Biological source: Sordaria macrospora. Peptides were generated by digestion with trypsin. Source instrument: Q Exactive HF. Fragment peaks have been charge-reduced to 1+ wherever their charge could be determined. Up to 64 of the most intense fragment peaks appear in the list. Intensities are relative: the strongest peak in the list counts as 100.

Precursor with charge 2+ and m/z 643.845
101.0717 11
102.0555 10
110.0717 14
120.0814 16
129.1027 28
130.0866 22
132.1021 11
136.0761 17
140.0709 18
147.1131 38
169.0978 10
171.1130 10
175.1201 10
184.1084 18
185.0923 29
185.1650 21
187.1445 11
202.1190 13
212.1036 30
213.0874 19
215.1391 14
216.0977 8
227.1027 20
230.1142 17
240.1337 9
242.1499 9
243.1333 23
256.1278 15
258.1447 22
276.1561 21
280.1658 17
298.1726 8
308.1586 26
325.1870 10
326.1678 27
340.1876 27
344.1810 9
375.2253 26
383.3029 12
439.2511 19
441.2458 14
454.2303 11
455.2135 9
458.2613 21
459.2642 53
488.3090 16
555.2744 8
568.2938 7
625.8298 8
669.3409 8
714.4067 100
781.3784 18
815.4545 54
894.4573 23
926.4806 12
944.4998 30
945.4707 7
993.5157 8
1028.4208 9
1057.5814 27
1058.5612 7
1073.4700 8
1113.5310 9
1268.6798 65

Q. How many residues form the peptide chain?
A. A total of 11 residues.

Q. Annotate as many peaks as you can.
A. [(147.1131, "y1"), (276.1561, "y2"), (375.2253, "y3"), (488.3090, "y4"), (714.4067, "y6"), (815.4545, "y7"), (944.4998, "y8"), (1057.5814, "y9"), (230.1142, "b2"), (129.1027, "y1-H2O"), (130.0866, "y1-NH3"), (258.1447, "y2-H2O"), (926.4806, "y8-H2O"), (212.1036, "b2-H2O"), (213.0874, "b2-NH3"), (325.1870, "b3-H2O"), (454.2303, "b4-H2O"), (455.2135, "b4-NH3"), (555.2744, "b5-H2O"), (781.3784, "b7-H2O"), (894.4573, "b8-H2O"), (101.0717, "a1"), (202.1190, "a2"), (187.1445, "int(TL-CO)"), (215.1391, "int(TL)"), (227.1027, "int(PE)"), (243.1333, "int(LE)"), (340.1876, "int(PEI)"), (344.1810, "int(TLE)"), (102.0555, "imm E")]

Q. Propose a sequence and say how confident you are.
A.
  QTLETPEIVEK (99%)

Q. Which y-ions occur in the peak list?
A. y1, y2, y3, y4, y6, y7, y8 and y9.

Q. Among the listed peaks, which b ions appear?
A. b2.

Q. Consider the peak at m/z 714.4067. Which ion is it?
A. m/z 714.4067: y6, the last 6 residues (PEIVEK), charge 1+.